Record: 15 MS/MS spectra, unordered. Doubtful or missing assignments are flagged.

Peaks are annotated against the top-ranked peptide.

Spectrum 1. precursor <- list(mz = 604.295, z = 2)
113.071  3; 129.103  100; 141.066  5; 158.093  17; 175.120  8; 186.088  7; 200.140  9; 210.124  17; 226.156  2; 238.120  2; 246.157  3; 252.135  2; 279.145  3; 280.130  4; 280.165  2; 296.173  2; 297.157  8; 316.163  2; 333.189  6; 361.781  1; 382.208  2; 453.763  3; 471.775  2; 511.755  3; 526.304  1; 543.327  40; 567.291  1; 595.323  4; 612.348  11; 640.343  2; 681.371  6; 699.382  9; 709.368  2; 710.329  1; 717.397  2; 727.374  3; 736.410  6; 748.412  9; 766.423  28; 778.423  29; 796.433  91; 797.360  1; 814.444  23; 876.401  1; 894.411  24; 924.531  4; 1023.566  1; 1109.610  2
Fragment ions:
| m/z | ion |
|---|---|
| 175.12 | y1+ +R |
| 246.16 | y2+ +A |
| 333.19 | y3+ +S |
| 543.33 | y5+ +PL |
| 710.33 | y6+ +S[+79.9663] |
| 797.36 | y7+ +S |
| 894.41 | y8+ +P |
| 511.76 | y9++ +K |
| 186.09 | b2+ +NA |
| 316.16 | y3-NH3+ |
| 526.30 | y5-NH3+ |
| 612.35 | y6-H3PO4+ |
| 699.38 | y7-H3PO4+ |
| 796.43 | y8-H3PO4+ |
| 876.40 | y8-H2O+ |
| 924.53 | y9-H3PO4+ |
| 296.17 | b3-H2O+ |
| 297.16 | b3-NH3+ |
| 567.29 | b6-H3PO4+ |
| 158.09 | a2+ |
| 200.14 | int. AK |
| 226.16 | int. KP |
Candidate: NAKPSS[+79.9663]PLSAR
Conf.: 99%
Lower-ranked matches: none

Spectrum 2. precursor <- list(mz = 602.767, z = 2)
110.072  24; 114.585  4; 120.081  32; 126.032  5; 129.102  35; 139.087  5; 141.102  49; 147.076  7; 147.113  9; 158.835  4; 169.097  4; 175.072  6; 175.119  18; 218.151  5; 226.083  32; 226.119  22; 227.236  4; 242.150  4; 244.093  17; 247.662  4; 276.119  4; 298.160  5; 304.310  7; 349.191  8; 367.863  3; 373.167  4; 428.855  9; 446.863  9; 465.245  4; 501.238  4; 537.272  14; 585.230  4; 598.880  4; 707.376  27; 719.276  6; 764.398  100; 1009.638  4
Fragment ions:
| m/z | ion |
|---|---|
| 147.11 | y1+ +K |
| 218.15 | y2+ +A |
| 349.19 | y3+ +M |
| 537.27 | y5+ +ST |
| 707.38 | y7+ +GL |
| 764.40 | y8+ +G |
| 175.07 | b2+ +SS |
| 129.10 | y1-H2O+ |
| 244.09 | b3-H3PO4+ |
| 147.08 | a2+ |
Candidate: SSS[+79.9663]VGGLSTMAK
Conf.: 85%
Lower-ranked matches: SS[+79.9663]SVGGLSTMAK, 10%; S[+79.9663]SSVGGLSTMAK, 5%

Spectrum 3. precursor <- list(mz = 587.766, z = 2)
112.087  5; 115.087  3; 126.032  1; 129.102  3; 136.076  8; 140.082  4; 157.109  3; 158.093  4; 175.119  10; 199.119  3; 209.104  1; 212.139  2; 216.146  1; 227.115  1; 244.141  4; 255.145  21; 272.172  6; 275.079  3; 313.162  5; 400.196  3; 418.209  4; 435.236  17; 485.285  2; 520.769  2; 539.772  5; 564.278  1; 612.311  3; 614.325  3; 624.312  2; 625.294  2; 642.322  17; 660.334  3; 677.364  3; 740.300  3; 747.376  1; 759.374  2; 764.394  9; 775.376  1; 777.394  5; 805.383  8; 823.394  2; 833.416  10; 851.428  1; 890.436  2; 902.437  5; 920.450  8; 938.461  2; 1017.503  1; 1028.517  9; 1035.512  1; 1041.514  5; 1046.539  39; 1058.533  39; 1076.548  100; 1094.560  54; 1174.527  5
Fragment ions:
| m/z | ion |
|---|---|
| 175.12 | y1+ +R |
| 272.17 | y2+ +P |
| 435.24 | y3+ +Y |
| 564.28 | y4+ +E |
| 677.36 | y5+ +L |
| 764.39 | y6+ +S |
| 244.14 | b2+ +RS |
| 740.30 | b6+ |
| 157.11 | y1-H2O+ |
| 158.09 | y1-NH3+ |
| 255.15 | y2-NH3+ |
| 418.21 | y3-NH3+ |
| 660.33 | y5-NH3+ |
| 833.42 | y7-H3PO4+ |
| 920.45 | y8-H3PO4+ |
| 227.12 | b2-NH3+ |
| 313.16 | b3-H3PO4+ |
| 400.20 | b4-H3PO4+ |
| 642.32 | b6-H3PO4+ |
| 805.38 | b7-H3PO4+ |
| 902.44 | b8-H3PO4+ |
| 216.15 | a2+ |
| 1174.53 | parent+ |
| 112.09 | immonium R-NH3 |
| 136.08 | immonium Y |
Candidate: RSS[+79.9663]SLEYPR
Conf.: 90%
Lower-ranked matches: RS[+79.9663]SSLEYPR, 5%

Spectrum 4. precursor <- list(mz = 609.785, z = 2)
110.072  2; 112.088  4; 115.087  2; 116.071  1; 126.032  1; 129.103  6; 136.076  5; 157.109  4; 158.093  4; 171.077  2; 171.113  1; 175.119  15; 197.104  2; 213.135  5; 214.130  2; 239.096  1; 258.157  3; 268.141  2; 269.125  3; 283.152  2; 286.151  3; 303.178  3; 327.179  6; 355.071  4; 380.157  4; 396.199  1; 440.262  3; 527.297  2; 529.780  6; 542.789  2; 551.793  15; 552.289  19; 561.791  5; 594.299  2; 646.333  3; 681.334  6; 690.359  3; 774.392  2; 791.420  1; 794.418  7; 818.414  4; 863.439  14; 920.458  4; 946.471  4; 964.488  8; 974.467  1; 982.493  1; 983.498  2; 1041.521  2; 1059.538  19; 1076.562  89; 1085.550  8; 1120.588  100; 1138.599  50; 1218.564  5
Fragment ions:
| m/z | ion |
|---|---|
| 175.12 | y1+ +R |
| 303.18 | y2+ +Q |
| 594.30 | y4+ +YQ |
| 681.33 | y5+ +S |
| 794.42 | y6+ +L |
| 258.16 | b2+ +RT |
| 157.11 | y1-H2O+ |
| 158.09 | y1-NH3+ |
| 286.15 | y2-NH3+ |
| 863.44 | y7-H3PO4+ |
| 964.49 | y8-H3PO4+ |
| 327.18 | b3-H3PO4+ |
| 440.26 | b4-H3PO4+ |
| 527.30 | b5-H3PO4+ |
| 690.36 | b6-H3PO4+ |
| 818.41 | b7-H3PO4+ |
| 946.47 | b8-H3PO4+ |
| 1218.56 | parent+ |
| 112.09 | immonium R-NH3 |
| 136.08 | immonium Y |
Candidate: RTS[+79.9663]LSYQQR
Conf.: 98%
Lower-ranked matches: none

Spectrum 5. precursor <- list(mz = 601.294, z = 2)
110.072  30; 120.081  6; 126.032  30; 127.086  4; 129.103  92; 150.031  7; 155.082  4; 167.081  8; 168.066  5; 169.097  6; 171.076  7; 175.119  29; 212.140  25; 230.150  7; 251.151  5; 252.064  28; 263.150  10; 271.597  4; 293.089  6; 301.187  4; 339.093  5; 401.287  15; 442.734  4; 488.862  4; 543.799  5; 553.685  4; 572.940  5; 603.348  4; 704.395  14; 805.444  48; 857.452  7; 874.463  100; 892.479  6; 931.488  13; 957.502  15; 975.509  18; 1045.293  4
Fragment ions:
| m/z | ion |
|---|---|
| 175.12 | y1+ +R |
| 401.29 | y3+ +II |
| 603.35 | y5+ +SD |
| 704.40 | y6+ +T |
| 805.44 | y7+ +T |
| 230.15 | b2+ +KT |
| 874.46 | y8-H3PO4+ |
| 975.51 | y9-H3PO4+ |
| 212.14 | b2-H2O+ |
Candidate: KTS[+79.9663]TTSDIIR
Conf.: 85%
Lower-ranked matches: KTST[+79.9663]TSDIIR, 10%

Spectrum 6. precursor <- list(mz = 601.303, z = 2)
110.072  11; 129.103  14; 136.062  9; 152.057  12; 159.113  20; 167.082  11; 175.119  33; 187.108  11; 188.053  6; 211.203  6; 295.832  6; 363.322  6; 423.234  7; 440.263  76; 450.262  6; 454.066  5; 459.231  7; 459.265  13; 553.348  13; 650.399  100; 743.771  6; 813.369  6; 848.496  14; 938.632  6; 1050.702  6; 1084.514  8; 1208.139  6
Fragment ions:
| m/z | ion |
|---|---|
| 175.12 | y1+ +R |
| 440.26 | y4+ +PPA |
| 553.35 | y5+ +L |
| 650.40 | y6+ +P |
| 848.50 | y8+ +PT |
| 187.11 | b2+ +SV |
| 423.23 | y4-NH3+ |
| 459.27 | y9-H3PO4++ |
| 159.11 | a2+ |
Candidate: SVS[+79.9663]PTPLPPAR
Conf.: 98%
Lower-ranked matches: none

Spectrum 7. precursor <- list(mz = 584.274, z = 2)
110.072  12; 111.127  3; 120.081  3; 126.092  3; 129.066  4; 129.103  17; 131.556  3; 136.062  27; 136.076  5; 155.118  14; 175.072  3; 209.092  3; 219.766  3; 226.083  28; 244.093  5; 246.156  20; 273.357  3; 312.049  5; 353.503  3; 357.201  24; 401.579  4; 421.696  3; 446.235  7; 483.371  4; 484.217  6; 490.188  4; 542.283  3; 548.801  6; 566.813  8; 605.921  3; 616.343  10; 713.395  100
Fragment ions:
| m/z | ion |
|---|---|
| 246.16 | y2+ +AR |
| 446.24 | y4+ +AE |
| 616.34 | y6+ +GI |
| 713.40 | y7+ +P |
| 357.20 | y7++ |
| 175.07 | b2+ +SS |
| 244.09 | b3-H3PO4+ |
Candidate: SSS[+79.9663]LPGIAEAR
Conf.: 85%
Lower-ranked matches: SS[+79.9663]SLPGIAEAR, 10%; S[+79.9663]SSLPGIAEAR, 5%

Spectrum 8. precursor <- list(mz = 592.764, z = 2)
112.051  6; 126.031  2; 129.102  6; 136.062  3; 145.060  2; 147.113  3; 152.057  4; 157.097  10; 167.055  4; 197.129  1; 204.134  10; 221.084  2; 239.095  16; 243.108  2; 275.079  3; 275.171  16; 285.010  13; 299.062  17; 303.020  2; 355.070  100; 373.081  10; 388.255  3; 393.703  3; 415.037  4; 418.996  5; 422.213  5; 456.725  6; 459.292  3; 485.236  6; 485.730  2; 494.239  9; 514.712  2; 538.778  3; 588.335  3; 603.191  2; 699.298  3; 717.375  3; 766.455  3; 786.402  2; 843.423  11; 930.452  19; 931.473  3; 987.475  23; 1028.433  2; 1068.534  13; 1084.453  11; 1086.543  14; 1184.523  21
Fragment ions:
| m/z | ion |
|---|---|
| 147.11 | y1+ +K |
| 204.13 | y2+ +G |
| 275.17 | y3+ +A |
| 388.26 | y4+ +I |
| 459.29 | y5+ +A |
| 588.34 | y6+ +E |
| 717.38 | y7+ +E |
| 1028.43 | y10+ +SGS[+79.9663] |
| 157.10 | b2+ +VG |
| 786.40 | y8-H3PO4+ |
| 393.70 | y8-H3PO4++ |
| 843.42 | y9-H3PO4+ |
| 422.21 | y9-H3PO4++ |
| 930.45 | y10-H3PO4+ |
| 987.48 | y11-H3PO4+ |
| 494.24 | y11-H3PO4++ |
| 699.30 | b8-H3PO4+ |
| 129.10 | a2+ |
| 1184.52 | parent+ |
Candidate: VGSGS[+79.9663]EEAIAGK
Conf.: 98%
Lower-ranked matches: none

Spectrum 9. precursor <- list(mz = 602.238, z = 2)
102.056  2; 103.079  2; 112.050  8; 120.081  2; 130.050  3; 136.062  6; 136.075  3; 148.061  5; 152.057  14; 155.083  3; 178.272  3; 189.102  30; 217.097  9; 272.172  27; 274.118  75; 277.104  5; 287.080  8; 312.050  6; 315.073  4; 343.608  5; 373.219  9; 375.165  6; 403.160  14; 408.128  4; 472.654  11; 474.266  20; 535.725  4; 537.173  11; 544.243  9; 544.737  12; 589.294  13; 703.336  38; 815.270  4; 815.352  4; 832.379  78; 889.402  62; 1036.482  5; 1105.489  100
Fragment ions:
| m/z | ion |
|---|---|
| 272.17 | y2+ +PR |
| 373.22 | y3+ +T |
| 474.27 | y4+ +T |
| 589.29 | y5+ +D |
| 703.34 | y6+ +N |
| 832.38 | y7+ +E |
| 889.40 | y8+ +G |
| 315.07 | b2+ +S[+79.9663]F |
| 815.35 | y7-NH3+ |
| 217.10 | b2-H3PO4+ |
| 274.12 | b3-H3PO4+ |
| 403.16 | b4-H3PO4+ |
| 287.08 | a2+ |
| 102.06 | immonium E |
| 120.08 | immonium F |
Candidate: S[+79.9663]FGENDTTPR
Conf.: 99%
Lower-ranked matches: none

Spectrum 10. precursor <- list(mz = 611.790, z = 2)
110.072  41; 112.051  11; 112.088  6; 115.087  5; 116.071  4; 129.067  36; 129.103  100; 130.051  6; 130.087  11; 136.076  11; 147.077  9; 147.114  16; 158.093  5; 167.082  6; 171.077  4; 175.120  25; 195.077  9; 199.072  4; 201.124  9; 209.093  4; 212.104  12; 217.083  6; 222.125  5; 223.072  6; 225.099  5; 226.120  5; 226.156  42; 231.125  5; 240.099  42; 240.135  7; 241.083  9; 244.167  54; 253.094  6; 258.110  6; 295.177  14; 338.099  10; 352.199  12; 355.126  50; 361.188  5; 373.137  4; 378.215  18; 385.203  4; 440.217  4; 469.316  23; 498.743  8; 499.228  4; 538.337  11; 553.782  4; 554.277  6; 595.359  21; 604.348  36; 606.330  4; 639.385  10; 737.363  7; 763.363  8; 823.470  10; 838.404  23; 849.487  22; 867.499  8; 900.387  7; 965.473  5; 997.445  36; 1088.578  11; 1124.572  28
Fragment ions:
| m/z | ion |
|---|---|
| 147.11 | y1+ +K |
| 244.17 | y2+ +P |
| 469.32 | y4+ +PK |
| 737.36 | y6+ +TS[+79.9663] |
| 965.47 | y8+ +DL |
| 258.11 | b2+ +EQ |
| 373.14 | b3+ +D |
| 129.10 | y1-H2O+ |
| 130.09 | y1-NH3+ |
| 226.16 | y2-H2O+ |
| 538.34 | y5-H3PO4+ |
| 639.39 | y6-H3PO4+ |
| 867.50 | y8-H3PO4+ |
| 240.10 | b2-H2O+ |
| 241.08 | b2-NH3+ |
| 355.13 | b3-H2O+ |
Candidate: EQDLTS[+79.9663]PKPK
Conf.: 80%
Lower-ranked matches: EQDLT[+79.9663]SPKPK, 20%

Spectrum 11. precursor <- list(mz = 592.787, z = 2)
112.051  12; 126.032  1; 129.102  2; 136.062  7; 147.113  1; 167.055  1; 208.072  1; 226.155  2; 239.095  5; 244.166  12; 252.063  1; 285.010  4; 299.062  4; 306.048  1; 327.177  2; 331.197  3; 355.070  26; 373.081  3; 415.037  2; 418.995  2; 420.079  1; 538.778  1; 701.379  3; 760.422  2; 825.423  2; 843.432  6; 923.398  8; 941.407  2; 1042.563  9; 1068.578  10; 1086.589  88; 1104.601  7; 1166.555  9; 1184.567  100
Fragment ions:
| m/z | ion |
|---|---|
| 147.11 | y1+ +K |
| 244.17 | y2+ +P |
| 331.20 | y3+ +S |
| 760.42 | y8+ |
| 941.41 | b9+ |
| 129.10 | y1-H2O+ |
| 226.16 | y2-H2O+ |
| 327.18 | b3-H3PO4+ |
| 843.43 | b9-H3PO4+ |
| 923.40 | b9-H2O+ |
| 1184.57 | parent+ |
Candidate: RTS[+79.9663]ASASLSPK
Conf.: 55%
Lower-ranked matches: RT[+79.9663]SASASLSPK, 20%; RTSASAS[+79.9663]LSPK, 5%; RTSAS[+79.9663]ASLSPK, 5%

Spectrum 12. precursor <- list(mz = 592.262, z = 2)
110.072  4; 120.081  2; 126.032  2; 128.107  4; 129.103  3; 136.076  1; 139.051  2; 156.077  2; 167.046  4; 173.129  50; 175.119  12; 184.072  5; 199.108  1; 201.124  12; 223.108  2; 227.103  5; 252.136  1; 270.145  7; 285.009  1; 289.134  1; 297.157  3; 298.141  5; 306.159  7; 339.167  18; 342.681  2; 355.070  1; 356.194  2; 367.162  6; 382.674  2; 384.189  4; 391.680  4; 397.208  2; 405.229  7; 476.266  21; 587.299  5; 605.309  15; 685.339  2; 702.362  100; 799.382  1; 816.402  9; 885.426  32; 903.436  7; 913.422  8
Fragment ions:
| m/z | ion |
|---|---|
| 175.12 | y1+ +R |
| 306.16 | y2+ +M |
| 405.23 | y3+ +V |
| 476.27 | y4+ +A |
| 605.31 | y5+ +E |
| 702.36 | y6+ +P |
| 816.40 | y7+ +N |
| 201.12 | b2+ +SI |
| 289.13 | y2-NH3+ |
| 587.30 | y5-H2O+ |
| 685.34 | y6-NH3+ |
| 342.68 | y6-H2O++ |
| 799.38 | y7-NH3+ |
| 885.43 | y8-H3PO4+ |
| 270.15 | b3-H3PO4+ |
| 384.19 | b4-H3PO4+ |
| 173.13 | a2+ |
| 199.11 | int. PE-CO |
| 227.10 | int. PE |
| 298.14 | int. PEA |
| 397.21 | int. PEAV |
Candidate: SIS[+79.9663]NPEAVMR
Conf.: 95%
Lower-ranked matches: S[+79.9663]ISNPEAVMR, 5%

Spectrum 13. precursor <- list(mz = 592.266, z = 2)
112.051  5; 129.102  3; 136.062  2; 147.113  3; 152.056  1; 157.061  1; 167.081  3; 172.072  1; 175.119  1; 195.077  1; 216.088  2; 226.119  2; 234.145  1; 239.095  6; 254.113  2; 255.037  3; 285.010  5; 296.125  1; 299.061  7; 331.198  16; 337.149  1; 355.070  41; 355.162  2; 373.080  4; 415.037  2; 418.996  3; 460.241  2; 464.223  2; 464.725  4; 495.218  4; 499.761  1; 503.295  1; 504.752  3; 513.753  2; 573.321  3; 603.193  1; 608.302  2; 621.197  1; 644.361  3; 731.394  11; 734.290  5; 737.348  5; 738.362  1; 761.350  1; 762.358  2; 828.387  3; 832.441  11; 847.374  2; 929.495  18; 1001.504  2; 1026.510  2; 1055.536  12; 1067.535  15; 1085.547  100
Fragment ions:
| m/z | ion |
|---|---|
| 147.11 | y1+ +K |
| 234.15 | y2+ +S |
| 331.20 | y3+ +P |
| 460.24 | y4+ +E |
| 573.32 | y5+ +L |
| 644.36 | y6+ +A |
| 731.39 | y7+ +S |
| 832.44 | y8+ +T |
| 929.50 | y9+ +P |
| 255.04 | b2+ +SS[+79.9663] |
| 129.10 | y1-H2O+ |
| 499.76 | y10-H3PO4++ |
| 157.06 | b2-H3PO4+ |
| 254.11 | b3-H3PO4+ |
| 355.16 | b4-H3PO4+ |
Candidate: SS[+79.9663]PTSALEPSK
Conf.: 85%
Lower-ranked matches: S[+79.9663]SPTSALEPSK, 10%

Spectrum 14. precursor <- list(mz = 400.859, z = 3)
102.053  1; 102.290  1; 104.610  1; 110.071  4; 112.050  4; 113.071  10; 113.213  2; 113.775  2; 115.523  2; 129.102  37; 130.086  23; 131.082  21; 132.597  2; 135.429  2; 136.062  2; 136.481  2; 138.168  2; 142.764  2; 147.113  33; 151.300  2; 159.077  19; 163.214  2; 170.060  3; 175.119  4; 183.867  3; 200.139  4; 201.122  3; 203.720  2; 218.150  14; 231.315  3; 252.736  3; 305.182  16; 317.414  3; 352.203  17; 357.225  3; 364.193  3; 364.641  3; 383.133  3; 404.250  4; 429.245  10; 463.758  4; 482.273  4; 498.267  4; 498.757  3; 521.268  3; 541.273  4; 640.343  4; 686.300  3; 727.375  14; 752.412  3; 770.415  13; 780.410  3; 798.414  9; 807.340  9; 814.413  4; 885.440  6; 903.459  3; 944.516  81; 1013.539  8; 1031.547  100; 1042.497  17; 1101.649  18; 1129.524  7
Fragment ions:
| m/z | ion |
|---|---|
| 147.11 | y1+ +K |
| 218.15 | y2+ +A |
| 305.18 | y3+ +S |
| 404.25 | y4+ +V |
| 1042.50 | y9+ |
| 1129.52 | y10+ +S |
| 159.08 | b2+ +AS |
| 129.10 | y1-H2O+ |
| 130.09 | y1-NH3+ |
| 200.14 | y2-H2O+ |
| 201.12 | y2-NH3+ |
| 429.25 | y8-H3PO4++ |
| 944.52 | y9-H3PO4+ |
| 1031.55 | y10-H3PO4+ |
| 498.27 | b5-NH3+ |
| 798.41 | b8-H3PO4+ |
| 885.44 | b9-H3PO4+ |
| 131.08 | a2+ |
| 357.23 | int. SLR |
Candidate: ASSLRDS[+79.9663]VSAK
Conf.: 98%
Lower-ranked matches: none

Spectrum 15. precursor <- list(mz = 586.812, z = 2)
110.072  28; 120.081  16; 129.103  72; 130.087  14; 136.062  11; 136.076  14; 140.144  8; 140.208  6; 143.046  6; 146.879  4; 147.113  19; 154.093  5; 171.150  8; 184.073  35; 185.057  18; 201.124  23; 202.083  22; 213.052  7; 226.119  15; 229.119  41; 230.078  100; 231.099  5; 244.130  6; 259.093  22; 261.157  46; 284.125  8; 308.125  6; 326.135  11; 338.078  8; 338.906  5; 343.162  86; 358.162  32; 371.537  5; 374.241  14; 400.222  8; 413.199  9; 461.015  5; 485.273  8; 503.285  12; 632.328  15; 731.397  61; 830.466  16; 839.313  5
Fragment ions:
| m/z | ion |
|---|---|
| 147.11 | y1+ +K |
| 261.16 | y2+ +N |
| 374.24 | y3+ +L |
| 503.29 | y4+ +E |
| 632.33 | y5+ +E |
| 731.40 | y6+ +V |
| 830.47 | y7+ +V |
| 230.08 | b2+ +ND |
| 343.16 | b3+ +L |
| 129.10 | y1-H2O+ |
| 130.09 | y1-NH3+ |
| 244.13 | y2-NH3+ |
| 485.27 | y4-H2O+ |
| 213.05 | b2-NH3+ |
| 326.14 | b3-NH3+ |
| 202.08 | a2+ |
| 201.12 | int. DL-CO |
| 229.12 | int. DL |
| 231.10 | int. EE-CO |
| 259.09 | int. EE |
| 358.16 | int. VEE |
Candidate: NDLVVEELNK
Conf.: 99%
Lower-ranked matches: none

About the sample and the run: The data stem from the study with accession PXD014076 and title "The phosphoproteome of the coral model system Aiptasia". The sample comes from Exaiptasia diaphana. Phosphoproteomics of the sea anemone Aiptasia comparing aposymbiotic (symbiont-free) and symbiotic anemones. Urea lysis, FASP trypsin/Lys-C digestion, high pH reversed-phase fractionation, TiO2 phosphopeptide enrichment, nanoLC on C18 with Q Exactive HF (DDA) or Orbitrap Fusion Lumos (DIA). Experimental condition: material: whole anemones; extract: TiO2 phosphopeptide enrichment after high pH fractionation. Digest: trypsin. Peaks come from MaxQuant's processed lists, in which most multiply charged fragments are given as 1+.